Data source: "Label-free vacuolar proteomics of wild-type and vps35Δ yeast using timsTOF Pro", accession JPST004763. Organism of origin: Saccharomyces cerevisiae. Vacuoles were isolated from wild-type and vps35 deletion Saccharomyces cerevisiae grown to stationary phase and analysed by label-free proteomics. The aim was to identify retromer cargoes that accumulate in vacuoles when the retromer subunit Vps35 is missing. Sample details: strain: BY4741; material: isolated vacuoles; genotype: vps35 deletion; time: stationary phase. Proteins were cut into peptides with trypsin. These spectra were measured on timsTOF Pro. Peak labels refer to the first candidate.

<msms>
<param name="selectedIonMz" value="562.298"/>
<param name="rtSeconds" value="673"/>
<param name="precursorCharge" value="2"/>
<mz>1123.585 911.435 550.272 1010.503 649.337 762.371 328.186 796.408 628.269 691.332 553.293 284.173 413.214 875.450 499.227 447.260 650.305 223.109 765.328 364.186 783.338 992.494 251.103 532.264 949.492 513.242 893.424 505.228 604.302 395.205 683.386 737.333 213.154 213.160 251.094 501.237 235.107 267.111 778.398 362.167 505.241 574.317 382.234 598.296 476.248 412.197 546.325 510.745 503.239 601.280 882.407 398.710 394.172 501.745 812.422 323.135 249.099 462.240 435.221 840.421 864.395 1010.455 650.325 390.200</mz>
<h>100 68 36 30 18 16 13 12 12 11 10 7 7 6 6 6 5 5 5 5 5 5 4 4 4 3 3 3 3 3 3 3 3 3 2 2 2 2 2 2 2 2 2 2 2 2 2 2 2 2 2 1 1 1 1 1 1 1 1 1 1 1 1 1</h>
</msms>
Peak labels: y2 +HK 284.173; y3 +E 413.214; y4 +H 550.272; y5 +V 649.337; y6 +F 796.408; y6²⁺ 398.710; y7 +D 911.435; y8 +V 1010.503; b2 +LV 213.160; b3 +D 328.186; b5 +FV 574.317; b7 +HE 840.421; y3-H2O 395.205; y4-H2O 532.264; y6-H2O 778.398; y6-NH3²⁺ 390.200; y7-H2O 893.424; y8-H2O 992.494; a5 546.325; parent-H2O²⁺ 553.293; parent 1123.585; int. DFVH 499.227; int. FVHE 513.242
Best candidate: LVDFVHEHK
Confidence: 99%
Calculated mass: 1122.5822 Da | Matched intensity: 71% | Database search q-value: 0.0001 | Protein match: Repressible alkaline phosphatase (PHO8, P11491) | Residues whose order the peaks leave open: H8-K9